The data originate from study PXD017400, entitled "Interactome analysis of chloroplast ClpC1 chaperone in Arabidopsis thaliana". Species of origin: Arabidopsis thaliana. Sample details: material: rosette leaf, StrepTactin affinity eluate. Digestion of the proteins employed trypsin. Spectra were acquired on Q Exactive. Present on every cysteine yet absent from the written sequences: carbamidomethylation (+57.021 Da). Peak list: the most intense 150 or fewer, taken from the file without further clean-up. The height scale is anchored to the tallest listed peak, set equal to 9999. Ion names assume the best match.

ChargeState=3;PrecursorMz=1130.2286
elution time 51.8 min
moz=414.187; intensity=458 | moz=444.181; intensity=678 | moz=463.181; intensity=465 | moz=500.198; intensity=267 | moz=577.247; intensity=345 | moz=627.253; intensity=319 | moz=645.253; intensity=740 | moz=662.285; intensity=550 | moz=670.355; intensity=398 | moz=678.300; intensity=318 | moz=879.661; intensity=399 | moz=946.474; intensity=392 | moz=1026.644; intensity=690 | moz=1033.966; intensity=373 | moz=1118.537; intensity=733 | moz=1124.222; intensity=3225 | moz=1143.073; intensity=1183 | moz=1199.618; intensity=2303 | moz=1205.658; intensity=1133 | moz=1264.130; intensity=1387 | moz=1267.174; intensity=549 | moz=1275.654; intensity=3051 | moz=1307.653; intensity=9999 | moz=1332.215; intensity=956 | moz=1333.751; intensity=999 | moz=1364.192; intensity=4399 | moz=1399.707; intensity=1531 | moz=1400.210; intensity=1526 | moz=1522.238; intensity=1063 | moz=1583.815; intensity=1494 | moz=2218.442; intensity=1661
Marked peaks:
- 1205.66: y10
- 1333.75: y11
- 1143.07: y19++
- 1199.62: y20++
- 1264.13: y21++
- 1307.65: y22++
- 1364.19: y23++
- 1399.71: y24++
- 662.29: b6
- 1275.65: y22-CH4SO++
- 444.18: b4-H2O
- 645.25: b6-NH3
- 1124.22: parent-H2O+++
- 463.18: int AFDE
- 1400.21: y24++ isotope
Interpretation: QAFDEAISELDTLNEESYKDSTLIM(ox)QLLR (high)
Formula: C146H234N36O54S
Theoretical neutral mass: 3387.6392 Da
Precursor mass error: +7.3 ppm
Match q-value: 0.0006
Order not fixed by the main ion series: Q1-E5, D11-Y18, D20-R29